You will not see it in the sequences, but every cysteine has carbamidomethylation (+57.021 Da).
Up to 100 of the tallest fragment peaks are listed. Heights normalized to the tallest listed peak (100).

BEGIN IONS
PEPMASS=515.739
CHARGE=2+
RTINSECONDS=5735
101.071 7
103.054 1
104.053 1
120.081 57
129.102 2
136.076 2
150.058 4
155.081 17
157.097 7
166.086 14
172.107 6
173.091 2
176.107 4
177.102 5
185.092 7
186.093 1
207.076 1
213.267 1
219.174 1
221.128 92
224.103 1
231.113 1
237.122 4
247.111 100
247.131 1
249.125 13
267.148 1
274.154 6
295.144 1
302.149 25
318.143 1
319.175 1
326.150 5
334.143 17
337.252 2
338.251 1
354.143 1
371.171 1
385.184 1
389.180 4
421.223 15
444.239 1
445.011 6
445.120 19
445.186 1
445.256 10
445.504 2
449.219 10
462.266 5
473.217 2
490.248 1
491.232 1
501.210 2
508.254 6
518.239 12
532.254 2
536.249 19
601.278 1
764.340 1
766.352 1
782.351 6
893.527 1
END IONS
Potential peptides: {"TFPGFFSPM": "probable, 95%"}
Modifications: none; Calculated monoisotopic mass: 1029.4630 Da; Share of listed intensity explained: 70%; Backbone bonds with an ion: 4 of 8; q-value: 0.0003; Organism: Homo sapiens; Precursor neutral mass: 1029.463 Da
Annotated peaks:
mz,ion
150.06,y1
247.11,y2
334.14,y3
782.35,y7
249.13,b2
764.34,y7-H2O
231.11,b2-H2O
385.18,b4-H2O
532.25,b5-H2O
766.35,b7-H2O
221.13,a2
155.08,internal-PG
157.10,internal-SP-CO
185.09,internal-SP
267.15,internal-FF-CO
295.14,internal-FF
302.15,internal-FPG
449.22,internal-FPGF
536.25,internal-PGFFS
104.05,M immonium
120.08,F immonium

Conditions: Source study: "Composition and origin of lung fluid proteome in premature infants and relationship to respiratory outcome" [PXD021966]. Species: Homo sapiens. Global proteomics of tracheal aspirate and plasma from intubated extremely premature infants with lung injury, to find the composition and origin of lung fluid proteins and candidate biomarkers of later respiratory outcome. This deposit contains tracheal aspirate and plasma runs from different infants. The sample: material: blood plasma; clinical group: intubated premature infant with lung injury. Enzyme: trypsin. MS/MS on Q Exactive, fragmentation by HCD.